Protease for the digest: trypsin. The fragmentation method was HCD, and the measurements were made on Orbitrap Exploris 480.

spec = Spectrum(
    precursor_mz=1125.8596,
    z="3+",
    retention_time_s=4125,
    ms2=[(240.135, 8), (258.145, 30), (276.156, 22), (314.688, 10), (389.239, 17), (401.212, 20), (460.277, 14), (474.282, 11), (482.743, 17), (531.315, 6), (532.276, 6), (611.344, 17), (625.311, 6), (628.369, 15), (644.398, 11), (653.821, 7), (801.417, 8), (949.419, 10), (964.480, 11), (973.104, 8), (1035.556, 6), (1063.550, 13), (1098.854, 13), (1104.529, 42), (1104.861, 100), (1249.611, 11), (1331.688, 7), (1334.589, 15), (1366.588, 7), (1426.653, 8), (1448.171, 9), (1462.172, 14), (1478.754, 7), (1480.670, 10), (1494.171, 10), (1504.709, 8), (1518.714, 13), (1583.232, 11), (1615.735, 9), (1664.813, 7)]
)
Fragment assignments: 276.156 is y2 +EK, 389.239 is y3 +L, 460.277 is y4 +A, 531.315 is y5 +A, 644.398 is y6 +L, 1331.688 is y12, 1478.754 is y13 +F, 1664.813 is y15 +GE, 474.282 is b4, 611.344 is b5 +H, 801.417 is b6 +W[Trp->Kynurenin], 401.212 is b6^2, 964.480 is b7 +Y, 482.743 is b7^2, 1063.550 is b8 +V, 532.276 is b8^2, 1249.611 is b10 +GE, 625.311 is b10^2, 653.821 is b11^2 +G, 949.419 is b16^2, 1366.588 is b23^2, 1494.171 is b26^2 +LAA, 258.145 is y2-H2O, 1518.714 is b13-CH4SO, 1035.556 is a8, 1104.529 is p-CH4SO^3, 1104.861 is p-CH4SO^3 iso1
Candidates, best first:
  RAFVHW[Trp->Kynurenin]YVGEGM[Oxidation]EEGEFSEAREDLAALEK | probable
Chemical formula: C148H219N39O50S; Calculated mass: 3374.5514 Da; Share of listed intensity explained: 76%; Bond coverage: 15 of 28; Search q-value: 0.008; Neutral mass: 3374.557 Da